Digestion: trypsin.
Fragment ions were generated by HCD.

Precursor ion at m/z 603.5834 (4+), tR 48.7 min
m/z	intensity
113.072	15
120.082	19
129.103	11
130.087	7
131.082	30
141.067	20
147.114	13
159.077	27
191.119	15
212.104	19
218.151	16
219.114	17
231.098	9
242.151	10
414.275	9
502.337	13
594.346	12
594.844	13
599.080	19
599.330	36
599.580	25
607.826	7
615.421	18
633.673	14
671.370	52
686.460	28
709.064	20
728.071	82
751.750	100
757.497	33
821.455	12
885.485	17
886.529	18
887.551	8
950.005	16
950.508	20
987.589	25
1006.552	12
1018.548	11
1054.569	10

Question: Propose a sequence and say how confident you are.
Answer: GTAGLLEQWLKREKEEEPVAK [near certain, 99%]

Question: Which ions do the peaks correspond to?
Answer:
y1-H2O	129.103
y1-NH3	130.087
a2	131.082
b2-H2O	141.067
y1	147.114
b2	159.077
b3-H2O	212.104
y2	218.151
int(AGL)	242.151
y4	414.275
precursor-H2O 4+	599.080
precursor-H2O 4+ 13C	599.330
precursor-H2O 4+ 13C2	599.580
y10 2+	607.826
y15 3+	633.673
y16 3+	671.370
y17 3+	709.064
y18 3+	728.071
y19 3+	751.750
y13 2+	821.455
y14 2+	885.485
y15 2+	950.005
y15 2+ 13C	950.508
y16 2+	1006.552
y17-NH3 2+	1054.569

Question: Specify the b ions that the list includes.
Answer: b2.

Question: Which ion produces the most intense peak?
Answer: The peak at m/z 751.750 belongs to y19 3+, i.e. the last 19 residues (AGLLEQWLKREKEEEPVAK), charge 3+.

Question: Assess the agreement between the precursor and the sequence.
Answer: The calculated value is m/z 603.5787, and the resulting error is +7.8 ppm.

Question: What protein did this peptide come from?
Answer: Abasic site processing protein HMCES (HMCES, Q96FZ2), residues 329 to 349.